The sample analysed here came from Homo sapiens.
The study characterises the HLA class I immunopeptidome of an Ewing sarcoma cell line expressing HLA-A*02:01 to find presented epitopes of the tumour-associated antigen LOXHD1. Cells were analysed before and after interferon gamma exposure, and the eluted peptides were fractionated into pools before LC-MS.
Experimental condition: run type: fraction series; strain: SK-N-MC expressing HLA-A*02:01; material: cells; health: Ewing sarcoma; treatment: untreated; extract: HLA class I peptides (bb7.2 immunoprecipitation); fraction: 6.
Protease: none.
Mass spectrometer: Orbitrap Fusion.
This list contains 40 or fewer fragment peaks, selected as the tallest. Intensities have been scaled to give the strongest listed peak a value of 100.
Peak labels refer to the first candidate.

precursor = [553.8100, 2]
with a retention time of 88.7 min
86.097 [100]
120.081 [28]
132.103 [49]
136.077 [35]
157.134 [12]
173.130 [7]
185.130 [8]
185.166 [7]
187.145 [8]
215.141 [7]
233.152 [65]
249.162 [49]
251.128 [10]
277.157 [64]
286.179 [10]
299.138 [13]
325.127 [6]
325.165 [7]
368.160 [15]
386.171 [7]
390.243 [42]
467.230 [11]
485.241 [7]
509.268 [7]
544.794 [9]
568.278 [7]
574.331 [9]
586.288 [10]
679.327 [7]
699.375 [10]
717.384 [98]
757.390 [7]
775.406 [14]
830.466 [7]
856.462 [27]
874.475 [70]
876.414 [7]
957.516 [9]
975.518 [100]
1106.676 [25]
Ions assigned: 132.103 [y1+ +L], 233.152 [y2+ +T], 717.384 [y8+], 830.466 [y9+ +L], 277.157 [b2+ +YL], 390.243 [b3+ +L], 574.331 [b5+ +PS], 775.406 [b8+ +GGS], 874.475 [b9+ +V], 975.518 [b10+ +T], 215.141 [y2-H2O+], 699.375 [y8-H2O+], 757.390 [b8-H2O+], 856.462 [b9-H2O+], 957.516 [b10-H2O+], 249.162 [a2+], 299.138 [PSGG internal], 386.171 [PSGGS internal], 485.241 [PSGGSV internal], 86.097 [imm(L/I)], 136.077 [imm(Y)]
Proposed sequence: YLLPSGGSVTL (firm)
Formula: C51H83N11O16
Explained intensity: 80%
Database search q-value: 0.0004
Source protein: Protein-lysine N-methyltransferase EEF2KMT (EEF2KMT, Q96G04)
Protein positions: 112-122
Organism: Homo sapiens
Precursor neutral mass: 1105.605 Da
Order not fixed by the main ion series: Y1-L2, P4-S5, G6-S8